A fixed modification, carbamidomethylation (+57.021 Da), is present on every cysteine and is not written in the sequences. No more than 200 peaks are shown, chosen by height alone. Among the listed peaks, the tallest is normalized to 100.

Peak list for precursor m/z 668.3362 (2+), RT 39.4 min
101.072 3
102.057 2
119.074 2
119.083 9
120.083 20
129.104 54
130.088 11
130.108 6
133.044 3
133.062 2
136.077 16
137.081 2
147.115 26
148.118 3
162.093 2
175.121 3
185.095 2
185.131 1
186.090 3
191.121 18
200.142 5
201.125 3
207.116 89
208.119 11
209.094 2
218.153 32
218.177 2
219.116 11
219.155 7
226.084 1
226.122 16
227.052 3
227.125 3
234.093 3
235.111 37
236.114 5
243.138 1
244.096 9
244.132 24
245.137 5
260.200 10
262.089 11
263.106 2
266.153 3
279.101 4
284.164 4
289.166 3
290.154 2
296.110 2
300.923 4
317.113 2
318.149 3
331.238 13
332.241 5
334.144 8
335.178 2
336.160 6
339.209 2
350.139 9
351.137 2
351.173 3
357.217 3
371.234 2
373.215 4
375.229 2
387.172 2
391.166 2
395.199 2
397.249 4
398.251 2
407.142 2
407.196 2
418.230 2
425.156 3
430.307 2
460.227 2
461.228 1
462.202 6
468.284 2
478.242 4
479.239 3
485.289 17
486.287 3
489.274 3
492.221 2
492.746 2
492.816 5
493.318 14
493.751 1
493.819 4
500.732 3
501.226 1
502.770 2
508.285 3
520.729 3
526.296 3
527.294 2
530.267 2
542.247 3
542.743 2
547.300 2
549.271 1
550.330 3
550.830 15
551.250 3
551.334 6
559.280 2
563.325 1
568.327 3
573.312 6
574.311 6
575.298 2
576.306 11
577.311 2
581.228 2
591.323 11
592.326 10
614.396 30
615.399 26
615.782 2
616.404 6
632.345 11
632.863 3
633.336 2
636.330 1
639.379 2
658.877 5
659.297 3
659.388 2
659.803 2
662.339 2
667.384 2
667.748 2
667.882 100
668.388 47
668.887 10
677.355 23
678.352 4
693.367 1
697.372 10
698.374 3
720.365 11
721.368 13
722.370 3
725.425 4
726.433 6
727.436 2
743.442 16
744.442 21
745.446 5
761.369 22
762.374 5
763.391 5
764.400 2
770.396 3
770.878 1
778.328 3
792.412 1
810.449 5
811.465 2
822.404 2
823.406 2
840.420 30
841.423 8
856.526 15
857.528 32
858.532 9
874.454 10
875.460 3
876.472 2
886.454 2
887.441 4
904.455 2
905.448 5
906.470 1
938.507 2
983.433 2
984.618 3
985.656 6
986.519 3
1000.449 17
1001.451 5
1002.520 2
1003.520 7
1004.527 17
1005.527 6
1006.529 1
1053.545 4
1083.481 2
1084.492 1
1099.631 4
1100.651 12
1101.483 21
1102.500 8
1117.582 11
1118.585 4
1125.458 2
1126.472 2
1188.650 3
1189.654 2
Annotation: imm(Q) at 101.072, imm(E) at 102.057, imm(F) at 120.083, y1 at 175.121, a2 at 191.121, b2 at 219.116, y2 at 289.166, b3 at 334.144, b4 at 462.202, y4 at 485.289, y9 2+ at 559.280, y5-CH4SO at 568.327, b5 at 575.298, prec-CH4SO 2+ at 636.330, y6-CH4SO at 697.372, y6-CH4SO 13C at 698.374, y6 at 761.369, y6 13C at 762.374, y7 at 874.454, y7 13C at 875.460, y8 at 1002.520, y9-CH4SO at 1053.545
Best hit: AFDQIEM[Oxidation]PVNR 90%
Modified residues: oxidation on M7
Formula: C57H90N16O19S
Precursor error: +21.7 ppm
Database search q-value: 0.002
Source protein: Pitrilysin family protein (RAK27_06500, A0AAW9K7N5)
Protein's organism: Carnobacterium maltaromaticum
Observed mass: 1334.658 Da
Order not shown by the fragments: A1-F2, E6-M7, P8-V9
Likely interfering peptide: AYDKLEPSVIAK, 2+, precursor 667.38. Ions: y1 at 147.115, y2 at 218.153, b2 at 235.111, y3 at 331.238, b3 at 350.139, y4 at 430.307, b5 at 591.323, y6 at 614.396, b6 at 720.365, y7 at 743.442, y8 at 856.526, b8 at 904.455, y9 at 984.618, b9 at 1003.520

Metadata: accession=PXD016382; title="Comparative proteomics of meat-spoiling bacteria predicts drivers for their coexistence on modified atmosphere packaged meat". Sample conditions: material: bacterial cells; medium: meat simulation medium; time: exponential growth phase. Proteins were cut into peptides with trypsin. Peptides were fragmented with HCD and the spectra were recorded on Q Exactive HF-X.